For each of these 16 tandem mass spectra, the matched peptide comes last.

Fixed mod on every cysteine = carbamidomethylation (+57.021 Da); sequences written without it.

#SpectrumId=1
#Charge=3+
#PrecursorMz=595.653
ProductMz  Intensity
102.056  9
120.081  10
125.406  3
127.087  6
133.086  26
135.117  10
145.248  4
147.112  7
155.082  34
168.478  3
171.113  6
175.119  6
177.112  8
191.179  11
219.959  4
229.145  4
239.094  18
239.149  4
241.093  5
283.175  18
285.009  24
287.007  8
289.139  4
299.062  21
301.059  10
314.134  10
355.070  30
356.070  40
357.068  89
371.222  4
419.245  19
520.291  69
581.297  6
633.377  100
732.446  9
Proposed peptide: GPLPTDIEETVITIMR (prob. 0.90)
Intensity explained: 42%
Cleavages seen: 7 of 15
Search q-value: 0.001
From protein: High mobility group protein, putative (Tb03.25B21.90, Q57XJ9)
Residues the ladder does not order: G1-P2, L3-D6, I7-T10, I14-M15
Annotation: 102.056 -> E immonium, 127.087 -> a2, 155.082 -> b2, 175.119 -> y1, 314.134 -> int(PTD), 419.245 -> y3, 520.291 -> y4, 581.297 -> b6, 633.377 -> y5, 732.446 -> y6

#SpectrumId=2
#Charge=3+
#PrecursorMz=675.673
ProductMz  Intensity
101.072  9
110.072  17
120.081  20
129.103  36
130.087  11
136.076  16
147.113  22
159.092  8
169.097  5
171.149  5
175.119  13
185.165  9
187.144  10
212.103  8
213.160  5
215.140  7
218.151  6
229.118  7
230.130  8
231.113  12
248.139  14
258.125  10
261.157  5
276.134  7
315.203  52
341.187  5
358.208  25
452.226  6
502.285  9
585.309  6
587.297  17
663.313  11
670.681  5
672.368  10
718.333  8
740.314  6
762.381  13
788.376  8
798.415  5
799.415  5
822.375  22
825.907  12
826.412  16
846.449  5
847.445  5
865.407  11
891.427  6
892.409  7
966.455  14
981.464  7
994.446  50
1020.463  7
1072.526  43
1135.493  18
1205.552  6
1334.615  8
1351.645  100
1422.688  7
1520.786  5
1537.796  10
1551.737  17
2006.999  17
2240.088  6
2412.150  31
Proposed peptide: QFVVEVNHPGWCGTVPAK (prob. 0.90)
Intensity explained: 37%
Cleavages seen: 8 of 17
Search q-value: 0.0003
From protein: 40S ribosomal protein S24 (Tb10.6k15.3340, Q38AM9)
Residues the ladder does not order: Q1-F2, V6-H8, P9-V15
Annotation: 101.072 -> a1, 110.072 -> H immonium, 120.081 -> F immonium, 129.103 -> y1-H2O, 130.087 -> y1-NH3, 147.113 -> y1, 159.092 -> W immonium, 218.151 -> y2, 248.139 -> a2, 258.125 -> b2-H2O, 276.134 -> b2, 315.203 -> y3, 585.309 -> b5-H2O, 718.333 -> b12-H2O^2, 798.415 -> b7-H2O, 825.907 -> y15^2, 826.412 -> y15^2 isotope, 1072.526 -> y10, 1422.688 -> y13, 1551.737 -> y14

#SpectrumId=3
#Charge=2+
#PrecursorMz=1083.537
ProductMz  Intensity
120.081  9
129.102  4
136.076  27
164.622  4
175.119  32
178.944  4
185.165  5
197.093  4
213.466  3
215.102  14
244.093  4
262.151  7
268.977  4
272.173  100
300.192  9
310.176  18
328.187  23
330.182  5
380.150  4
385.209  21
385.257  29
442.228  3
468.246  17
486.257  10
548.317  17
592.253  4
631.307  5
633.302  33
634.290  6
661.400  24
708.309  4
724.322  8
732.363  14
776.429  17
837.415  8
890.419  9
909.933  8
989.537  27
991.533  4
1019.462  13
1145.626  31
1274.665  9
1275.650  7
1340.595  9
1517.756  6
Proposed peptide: [Acetyl]-ATIGTYNEEGVNVDLYIPR (prob. 0.99)
Intensity explained: 72%
Cleavages seen: 14 of 18
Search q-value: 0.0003
Residues the ladder does not order: A1-T2, N7-E8, G10-V11, N12-V13
Annotation: 136.076 -> Y immonium, 175.119 -> y1, 197.093 -> b2-H2O, 215.102 -> b2, 244.093 -> int(NE), 272.173 -> y2, 300.192 -> a3, 310.176 -> b3-H2O, 328.187 -> b3, 385.209 -> b4, 385.257 -> y3, 442.228 -> int(NVDL), 468.246 -> b5-H2O, 486.257 -> b5, 548.317 -> y4, 631.307 -> b6-H2O, 661.400 -> y5, 776.429 -> y6, 989.537 -> y8, 1145.626 -> y10, 1274.665 -> y11, 1517.756 -> y13

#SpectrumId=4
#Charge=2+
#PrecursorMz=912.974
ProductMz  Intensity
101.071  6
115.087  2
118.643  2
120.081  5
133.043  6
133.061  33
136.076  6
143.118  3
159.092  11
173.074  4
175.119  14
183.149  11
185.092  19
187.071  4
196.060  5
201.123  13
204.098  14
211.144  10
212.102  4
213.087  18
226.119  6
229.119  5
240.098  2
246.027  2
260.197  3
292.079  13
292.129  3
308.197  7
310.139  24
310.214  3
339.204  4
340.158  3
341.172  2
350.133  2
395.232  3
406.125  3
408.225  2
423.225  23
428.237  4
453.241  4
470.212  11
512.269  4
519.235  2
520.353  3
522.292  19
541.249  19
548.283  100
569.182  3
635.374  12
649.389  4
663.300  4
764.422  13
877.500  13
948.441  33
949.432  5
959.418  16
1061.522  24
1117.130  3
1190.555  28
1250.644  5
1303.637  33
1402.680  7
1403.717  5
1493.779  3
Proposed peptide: DPPIVLELGEVDPFER (prob. 0.99)
Intensity explained: 65%
Cleavages seen: 10 of 15
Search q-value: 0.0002
From protein: RNA-binding protein, putative (Tb04.29M18.550, Q583K0)
Residues the ladder does not order: D1-P2, G9-V11, P13-E15
Annotation: 120.081 -> F immonium, 175.119 -> y1, 183.149 -> int(PI-CO), 185.092 -> a2, 187.071 -> int(GE), 201.123 -> int(EV-CO), 211.144 -> int(PI), 213.087 -> b2, 229.119 -> int(EV), 292.129 -> b3-H2O, 308.197 -> int(PPI), 310.139 -> b3, 310.214 -> int(PIV), 423.225 -> b4, 522.292 -> b5, 548.283 -> y4, 635.374 -> b6, 649.389 -> int(PPIVLE), 663.300 -> y5, 764.422 -> b7, 877.500 -> b8, 948.441 -> y8, 1061.522 -> y9, 1190.555 -> y10, 1303.637 -> y11

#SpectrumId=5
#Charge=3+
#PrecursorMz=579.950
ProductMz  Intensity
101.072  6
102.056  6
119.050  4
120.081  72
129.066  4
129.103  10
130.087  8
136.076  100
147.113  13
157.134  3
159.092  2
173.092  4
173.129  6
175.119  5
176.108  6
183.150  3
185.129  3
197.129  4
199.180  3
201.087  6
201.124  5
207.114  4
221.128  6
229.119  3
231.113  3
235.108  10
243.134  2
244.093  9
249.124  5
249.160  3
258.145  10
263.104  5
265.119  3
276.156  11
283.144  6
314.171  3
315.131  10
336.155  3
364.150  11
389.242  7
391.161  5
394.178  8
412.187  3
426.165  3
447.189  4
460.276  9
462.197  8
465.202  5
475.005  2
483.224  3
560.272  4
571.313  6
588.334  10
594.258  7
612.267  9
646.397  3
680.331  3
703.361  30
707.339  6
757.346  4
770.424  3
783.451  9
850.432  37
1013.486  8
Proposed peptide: FTYAEIYFDQAIEK (prob. 0.99)
Intensity explained: 85%
Cleavages seen: 12 of 13
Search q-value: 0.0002
From protein: Sodium stibogluconate resistance protein (Tb07.27E10.660, Q57ZF5)
Residues the ladder does not order: F1-T2
Annotation: 101.072 -> Q immonium, 102.056 -> E immonium, 120.081 -> F immonium, 129.103 -> y1-H2O, 130.087 -> y1-NH3, 136.076 -> Y immonium, 147.113 -> y1, 157.134 -> int(AI-CO), 173.092 -> int(AE-CO), 185.129 -> int(AI), 201.087 -> int(AE), 207.114 -> int(YA-CO), 221.128 -> a2, 231.113 -> b2-H2O, 235.108 -> int(YA), 243.134 -> int(EI), 244.093 -> int(DQ), 249.124 -> b2, 258.145 -> y2-H2O, 263.104 -> int(FD), 265.119 -> int(TY), 276.156 -> y2, 314.171 -> int(AEI), 315.131 -> int(DQA), 336.155 -> int(TYA), 364.150 -> int(YAE), 389.242 -> y3, 391.161 -> int(FDQ), 394.178 -> b3-H2O, 412.187 -> b3, 426.165 -> int(YFD), 460.276 -> y4, 462.197 -> int(FDQA), 465.202 -> int(TYAE), 483.224 -> b4, 571.313 -> y5-NH3, 588.334 -> y5, 594.258 -> b5-H2O, 612.267 -> b5, 703.361 -> y6, 707.339 -> b6-H2O, 850.432 -> y7, 1013.486 -> y8

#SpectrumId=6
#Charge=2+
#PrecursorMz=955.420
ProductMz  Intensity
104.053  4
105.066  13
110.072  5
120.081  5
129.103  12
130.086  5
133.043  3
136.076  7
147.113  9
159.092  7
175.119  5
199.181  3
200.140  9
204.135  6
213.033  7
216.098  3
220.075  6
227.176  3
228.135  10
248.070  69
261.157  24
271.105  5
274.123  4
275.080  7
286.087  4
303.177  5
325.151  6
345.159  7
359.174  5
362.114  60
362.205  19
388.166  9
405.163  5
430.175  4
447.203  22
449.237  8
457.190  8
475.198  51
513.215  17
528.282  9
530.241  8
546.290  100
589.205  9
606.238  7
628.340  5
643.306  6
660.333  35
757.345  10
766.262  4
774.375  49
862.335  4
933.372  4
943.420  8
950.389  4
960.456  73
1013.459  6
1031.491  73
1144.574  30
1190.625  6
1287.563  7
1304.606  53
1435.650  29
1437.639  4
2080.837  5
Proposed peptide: SCNLMCLAWNNPSTGGK (prob. 0.99)
Intensity explained: 86%
Cleavages seen: 15 of 16
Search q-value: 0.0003
From protein: Clathrin heavy chain (Tb10.70.0830, Q38B01)
Residues the ladder does not order: S1-C2
Annotation: 104.053 -> M immonium, 129.103 -> y1-H2O, 130.086 -> y1-NH3, 133.043 -> C(cam) immonium, 147.113 -> y1, 159.092 -> W immonium, 200.140 -> int(NL-CO), 204.135 -> y2, 216.098 -> int(TGG), 220.075 -> a2, 228.135 -> int(NL), 248.070 -> b2, 261.157 -> y3, 274.123 -> int(CL), 275.080 -> int(CN), 345.159 -> int(CLA), 359.174 -> int(NLM), 362.114 -> b3, 362.205 -> y4, 388.166 -> int(CNL), 405.163 -> int(LMC), 447.203 -> a4, 449.237 -> y5, 457.190 -> b4-H2O, 475.198 -> b4, 528.282 -> y6-H2O, 546.290 -> y6, 606.238 -> b5, 643.306 -> y7-NH3, 660.333 -> y7, 757.345 -> y8-NH3, 774.375 -> y8, 862.335 -> b7-NH3, 933.372 -> b8-NH3, 943.420 -> y9-NH3, 950.389 -> b8, 960.456 -> y9, 1031.491 -> y10, 1144.574 -> y11, 1304.606 -> y12, 1435.650 -> y13

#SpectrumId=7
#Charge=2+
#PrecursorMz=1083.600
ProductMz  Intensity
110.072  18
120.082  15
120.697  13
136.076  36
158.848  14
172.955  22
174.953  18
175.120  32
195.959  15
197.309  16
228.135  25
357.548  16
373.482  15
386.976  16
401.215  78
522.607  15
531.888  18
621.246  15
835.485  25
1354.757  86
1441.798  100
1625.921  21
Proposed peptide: VQQNAAISPFPLLELLQER (prob. 0.90)
Intensity explained: 44%
Cleavages seen: 5 of 18
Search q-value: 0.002
From protein: NOT1 (Tb10.70.6450, Q38C90)
Residues the ladder does not order: V1-Q2, Q3-A5, A6-I7, P9-E18
Annotation: 120.082 -> F immonium, 175.120 -> y1, 228.135 -> b2, 1354.757 -> y11, 1441.798 -> y12, 1625.921 -> y14

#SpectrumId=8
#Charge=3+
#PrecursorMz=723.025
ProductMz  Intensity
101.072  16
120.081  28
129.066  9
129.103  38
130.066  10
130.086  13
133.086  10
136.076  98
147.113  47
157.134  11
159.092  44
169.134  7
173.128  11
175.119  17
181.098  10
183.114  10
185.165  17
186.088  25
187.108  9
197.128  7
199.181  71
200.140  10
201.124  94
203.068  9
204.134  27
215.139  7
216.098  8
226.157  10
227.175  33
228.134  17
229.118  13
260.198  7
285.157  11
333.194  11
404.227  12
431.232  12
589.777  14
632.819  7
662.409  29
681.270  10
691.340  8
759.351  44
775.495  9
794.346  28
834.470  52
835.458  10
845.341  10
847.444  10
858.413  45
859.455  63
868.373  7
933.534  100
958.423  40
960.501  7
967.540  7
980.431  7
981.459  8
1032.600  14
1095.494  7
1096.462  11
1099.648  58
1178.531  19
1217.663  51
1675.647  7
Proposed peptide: [Gln->pyro-Glu]-QPPKDFGDLNTLVDVDPEGK (prob. 0.90)
Intensity explained: 22%
Cleavages seen: 7 of 19
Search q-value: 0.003
Residues the ladder does not order: Q1-D8, T11-L12, D14-E18
Annotation: 120.081 -> F immonium, 129.103 -> y1-H2O, 130.086 -> y1-NH3, 147.113 -> y1, 181.098 -> a2, 187.108 -> y2-NH3, 204.134 -> y2, 589.777 -> b11-H2O^2, 759.351 -> y7, 858.413 -> y8, 868.373 -> b8, 981.459 -> b9, 1095.494 -> b10, 1178.531 -> b11-H2O

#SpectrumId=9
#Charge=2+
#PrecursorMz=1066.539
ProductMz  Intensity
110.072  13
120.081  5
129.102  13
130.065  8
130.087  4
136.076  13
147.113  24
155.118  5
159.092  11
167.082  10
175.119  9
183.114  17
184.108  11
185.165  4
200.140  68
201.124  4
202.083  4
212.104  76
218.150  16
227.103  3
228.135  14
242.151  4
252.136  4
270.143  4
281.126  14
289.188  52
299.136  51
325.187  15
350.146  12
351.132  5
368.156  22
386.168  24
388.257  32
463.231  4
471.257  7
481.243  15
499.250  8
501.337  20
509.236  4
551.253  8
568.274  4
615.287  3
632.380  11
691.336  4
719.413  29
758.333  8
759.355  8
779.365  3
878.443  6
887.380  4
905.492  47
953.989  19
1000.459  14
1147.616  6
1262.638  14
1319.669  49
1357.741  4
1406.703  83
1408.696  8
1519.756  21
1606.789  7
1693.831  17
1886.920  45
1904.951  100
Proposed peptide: NLPNSSLSGDEIWSMLVAAK (prob. 0.99)
Intensity explained: 76%
Cleavages seen: 15 of 19
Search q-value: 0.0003
From protein: Uncharacterized protein (Tb07.26A24.470, Q57X86)
Residues the ladder does not order: N1-L2, S5-L7, E11-I12
Annotation: 129.102 -> y1-H2O, 130.087 -> y1-NH3, 147.113 -> y1, 159.092 -> W immonium, 184.108 -> int(PN-CO), 200.140 -> a2, 201.124 -> y2-NH3, 202.083 -> int(NS), 212.104 -> int(PN), 218.150 -> y2, 228.135 -> b2, 242.151 -> int(VAA), 281.126 -> int(PNS-H2O), 289.188 -> y3, 299.136 -> int(PNS), 325.187 -> b3, 386.168 -> int(PNSS), 388.257 -> y4, 499.250 -> int(PNSSL), 501.337 -> y5, 509.236 -> b5-NH3, 632.380 -> y6, 719.413 -> y7, 905.492 -> y8, 1147.616 -> y10, 1262.638 -> y11, 1319.669 -> y12, 1406.703 -> y13, 1693.831 -> y16, 1886.920 -> y18-H2O, 1904.951 -> y18

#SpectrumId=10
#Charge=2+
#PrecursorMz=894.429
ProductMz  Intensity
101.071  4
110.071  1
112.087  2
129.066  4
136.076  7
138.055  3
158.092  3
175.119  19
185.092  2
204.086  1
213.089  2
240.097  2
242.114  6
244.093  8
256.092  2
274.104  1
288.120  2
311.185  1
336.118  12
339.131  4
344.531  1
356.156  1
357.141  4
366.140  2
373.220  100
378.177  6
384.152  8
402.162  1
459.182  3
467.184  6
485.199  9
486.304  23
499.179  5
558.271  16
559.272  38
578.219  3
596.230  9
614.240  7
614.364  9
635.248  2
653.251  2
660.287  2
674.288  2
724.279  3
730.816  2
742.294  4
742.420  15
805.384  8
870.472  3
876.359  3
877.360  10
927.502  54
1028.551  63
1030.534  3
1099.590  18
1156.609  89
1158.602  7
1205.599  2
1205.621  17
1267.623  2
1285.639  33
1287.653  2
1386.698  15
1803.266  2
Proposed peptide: GADGTTEGATGQQQLPTR (prob. 0.99)
Intensity explained: 66%
Cleavages seen: 12 of 17
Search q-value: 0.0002
From protein: TRAF3-interacting protein 1 C-terminal domain-containing protein (Tb10.70.7880, Q38CJ3)
Residues the ladder does not order: G1-A2, G4-T5, T6-E7, G11-Q12, P16-T17
Annotation: 101.071 -> a2, 112.087 -> R-NH3 immonium, 129.066 -> b2, 158.092 -> y1-NH3, 175.119 -> y1, 244.093 -> b3, 256.092 -> int(DGT-H2O), 274.104 -> int(DGT), 288.120 -> int(TEG), 373.220 -> y3, 384.152 -> b5-H2O, 402.162 -> b5, 485.199 -> b6-H2O, 486.304 -> y4, 614.240 -> b7-H2O, 614.364 -> y5, 742.294 -> b9-H2O, 742.420 -> y6, 927.502 -> y8, 1028.551 -> y9, 1099.590 -> y10, 1156.609 -> y11, 1386.698 -> y13

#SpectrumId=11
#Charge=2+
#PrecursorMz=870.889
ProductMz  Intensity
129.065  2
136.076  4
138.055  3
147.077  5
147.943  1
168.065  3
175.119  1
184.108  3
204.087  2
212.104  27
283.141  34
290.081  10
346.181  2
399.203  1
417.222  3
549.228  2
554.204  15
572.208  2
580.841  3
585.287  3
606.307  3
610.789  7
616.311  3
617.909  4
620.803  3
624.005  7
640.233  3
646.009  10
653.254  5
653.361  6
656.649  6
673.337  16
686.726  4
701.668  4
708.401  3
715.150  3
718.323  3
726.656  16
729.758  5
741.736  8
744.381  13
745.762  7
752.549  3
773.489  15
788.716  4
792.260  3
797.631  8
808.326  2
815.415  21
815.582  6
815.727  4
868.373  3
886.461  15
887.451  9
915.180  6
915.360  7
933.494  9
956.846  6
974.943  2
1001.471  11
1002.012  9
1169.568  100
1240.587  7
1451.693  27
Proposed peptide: ECPNAPADAAAGGAAAGGGR (prob. 0.99)
Intensity explained: 58%
Cleavages seen: 12 of 19
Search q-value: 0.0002
From protein: Universal minicircle sequence binding protein (UMSBP), putative (Tb10.70.0820, Q38B00)
Residues the ladder does not order: E1-C2, P3-N4, P6-A7, G13-A15
Annotation: 129.065 -> int(AG), 175.119 -> y1, 184.108 -> int(PN-CO), 212.104 -> int(PN), 283.141 -> int(PNA), 290.081 -> b2, 346.181 -> y4, 417.222 -> y5, 554.204 -> b5-H2O, 572.208 -> b5, 585.287 -> y15^2, 616.311 -> y8, 620.803 -> y16^2, 673.337 -> y9, 744.381 -> y10, 815.415 -> y11, 886.461 -> y12, 1001.471 -> y13, 1169.568 -> y15, 1240.587 -> y16, 1451.693 -> y18

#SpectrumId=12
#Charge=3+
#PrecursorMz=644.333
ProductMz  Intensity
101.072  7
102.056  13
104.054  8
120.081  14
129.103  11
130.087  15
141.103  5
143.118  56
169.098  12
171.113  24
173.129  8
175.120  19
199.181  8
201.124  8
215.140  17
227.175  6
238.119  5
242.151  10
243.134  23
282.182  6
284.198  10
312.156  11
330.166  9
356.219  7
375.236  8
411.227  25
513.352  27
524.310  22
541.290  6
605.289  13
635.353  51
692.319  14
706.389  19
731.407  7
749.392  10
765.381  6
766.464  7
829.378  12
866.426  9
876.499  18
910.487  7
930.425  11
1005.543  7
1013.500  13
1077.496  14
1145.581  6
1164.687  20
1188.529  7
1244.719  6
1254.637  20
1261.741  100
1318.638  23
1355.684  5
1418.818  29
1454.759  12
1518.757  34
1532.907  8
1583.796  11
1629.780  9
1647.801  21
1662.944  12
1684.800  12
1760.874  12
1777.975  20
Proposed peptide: GILESILQFTHSPM[Oxidation]WR (prob. 0.98)
Intensity explained: 43%
Cleavages seen: 10 of 15
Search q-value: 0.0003
From protein: Cilia- and flagella-associated protein 36 (Tb10.70.1130, Q38B23)
Residues the ladder does not order: G1-I2, S5-I6, L7-Q8, P13-W15
Annotation: 101.072 -> Q immonium, 102.056 -> E immonium, 104.054 -> M immonium, 120.081 -> F immonium, 143.118 -> a2, 171.113 -> b2, 175.120 -> y1, 284.198 -> b3, 312.156 -> int(LES-H2O), 330.166 -> int(LES), 356.219 -> int(ILE), 541.290 -> y4-CH4SO, 605.289 -> y4, 692.319 -> y5, 765.381 -> y6-CH4SO, 829.378 -> y6, 866.426 -> y7-CH4SO, 930.425 -> y7, 1013.500 -> y8-CH4SO, 1077.496 -> y8, 1188.529 -> y9-NH3, 1254.637 -> y10-CH4SO, 1318.638 -> y10, 1454.759 -> y12-CH4SO, 1518.757 -> y12, 1583.796 -> y13-CH4SO, 1629.780 -> y13-H2O, 1647.801 -> y13, 1760.874 -> y14

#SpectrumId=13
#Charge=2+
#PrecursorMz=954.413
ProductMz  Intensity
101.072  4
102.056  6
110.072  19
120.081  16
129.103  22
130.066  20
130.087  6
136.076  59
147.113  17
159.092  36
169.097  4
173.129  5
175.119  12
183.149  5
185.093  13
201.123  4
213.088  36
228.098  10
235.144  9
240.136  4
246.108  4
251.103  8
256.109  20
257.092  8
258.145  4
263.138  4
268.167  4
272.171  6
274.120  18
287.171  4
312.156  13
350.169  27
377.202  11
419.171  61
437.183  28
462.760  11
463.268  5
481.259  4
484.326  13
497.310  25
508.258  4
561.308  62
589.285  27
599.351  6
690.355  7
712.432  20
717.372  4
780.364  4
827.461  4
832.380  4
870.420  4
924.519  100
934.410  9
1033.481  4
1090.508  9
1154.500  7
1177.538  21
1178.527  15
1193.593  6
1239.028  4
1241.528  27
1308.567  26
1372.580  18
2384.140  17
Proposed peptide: WSYVMSGYDEEPLGM[Oxidation]K (prob. 0.99)
Intensity explained: 51%
Cleavages seen: 9 of 15
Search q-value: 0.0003
Residues the ladder does not order: W1-S2, G7-Y8, D9-E10, P12-M15
Annotation: 102.056 -> E immonium, 129.103 -> y1-H2O, 130.087 -> y1-NH3, 136.076 -> Y immonium, 147.113 -> y1, 159.092 -> W immonium, 256.109 -> b2-H2O, 268.167 -> int(PLG), 274.120 -> b2, 287.171 -> y3-CH4SO, 350.169 -> int(SYV), 419.171 -> b3-H2O, 437.183 -> b3, 497.310 -> y5-CH4SO, 561.308 -> y5, 690.355 -> y6, 870.420 -> y8-CH4SO, 934.410 -> y8, 1033.481 -> y9-CH4SO, 1090.508 -> y10-CH4SO, 1154.500 -> y10, 1177.538 -> y11-CH4SO, 1241.528 -> y11, 1372.580 -> y12

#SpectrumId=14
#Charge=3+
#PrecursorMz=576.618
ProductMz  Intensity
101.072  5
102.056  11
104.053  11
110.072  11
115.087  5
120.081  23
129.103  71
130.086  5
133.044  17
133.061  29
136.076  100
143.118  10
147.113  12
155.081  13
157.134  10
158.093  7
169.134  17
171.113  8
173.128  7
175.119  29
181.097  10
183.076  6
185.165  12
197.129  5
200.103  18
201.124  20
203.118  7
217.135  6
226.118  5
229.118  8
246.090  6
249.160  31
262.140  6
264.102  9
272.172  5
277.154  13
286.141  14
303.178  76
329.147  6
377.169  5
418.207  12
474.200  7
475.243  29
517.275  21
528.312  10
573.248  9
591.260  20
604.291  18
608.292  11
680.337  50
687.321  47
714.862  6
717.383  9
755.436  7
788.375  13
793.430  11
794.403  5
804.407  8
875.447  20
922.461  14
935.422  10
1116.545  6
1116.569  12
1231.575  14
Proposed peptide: KFMSNPTEIYVDQR (prob. 0.99)
Intensity explained: 49%
Cleavages seen: 8 of 13
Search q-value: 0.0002
From protein: RNA helicase (Tb10.70.7730, Q38CI6)
Residues the ladder does not order: K1-N5, P6-T7
Annotation: 101.072 -> Q immonium, 102.056 -> E immonium, 104.053 -> M immonium, 120.081 -> F immonium, 136.076 -> Y immonium, 158.093 -> y1-NH3, 175.119 -> y1, 249.160 -> int(IY-CO), 277.154 -> int(IY), 303.178 -> y2, 418.207 -> y3, 517.275 -> y4, 591.260 -> b5-NH3, 608.292 -> b5, 680.337 -> y5, 687.321 -> b6-H2O, 788.375 -> b7-H2O, 793.430 -> y6, 922.461 -> y7, 935.422 -> b8

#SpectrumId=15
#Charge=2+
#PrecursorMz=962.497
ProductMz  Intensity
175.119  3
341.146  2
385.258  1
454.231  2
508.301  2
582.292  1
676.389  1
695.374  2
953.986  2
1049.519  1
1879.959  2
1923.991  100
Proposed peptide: [Gln->pyro-Glu]-QQTLQLYMNQPAPPRR (prob. 0.90)
Intensity explained: 97%
Cleavages seen: 5 of 15
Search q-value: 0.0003
Residues the ladder does not order: Q1-T3, Y7-R15
Annotation: 175.119 -> y1, 341.146 -> b3, 454.231 -> b4, 508.301 -> y4-NH3, 582.292 -> b5, 676.389 -> y6-NH3, 695.374 -> b6, 953.986 -> p-NH3^2, 1923.991 -> p

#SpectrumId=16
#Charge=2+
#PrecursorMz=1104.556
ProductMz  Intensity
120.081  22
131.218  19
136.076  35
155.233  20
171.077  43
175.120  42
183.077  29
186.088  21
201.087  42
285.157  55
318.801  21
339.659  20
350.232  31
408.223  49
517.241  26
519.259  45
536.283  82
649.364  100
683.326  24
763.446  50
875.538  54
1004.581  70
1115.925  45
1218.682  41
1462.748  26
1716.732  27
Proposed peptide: STEGGGGTVDETIELLLQNFK (prob. 0.90)
Intensity explained: 45%
Cleavages seen: 5 of 20
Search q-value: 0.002
From protein: Vacuolar protein sorting-associated protein 35 (Tb10.70.5460, Q38C17)
Residues the ladder does not order: S1-I13, N19-K21
Annotation: 120.081 -> F immonium, 171.077 -> b2-H2O, 408.223 -> y3, 519.259 -> y4-NH3, 536.283 -> y4, 649.364 -> y5, 875.538 -> y7, 1004.581 -> y8

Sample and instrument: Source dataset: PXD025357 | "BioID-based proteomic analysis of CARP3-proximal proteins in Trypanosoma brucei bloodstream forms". The sample is from Trypanosoma brucei. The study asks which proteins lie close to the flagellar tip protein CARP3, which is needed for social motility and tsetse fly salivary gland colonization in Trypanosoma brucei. Enzyme: trypsin. The mass spectrometer used for acquisition was Q Exactive. Where isotope peaks gave a fragment's charge, it was converted to its singly charged m/z.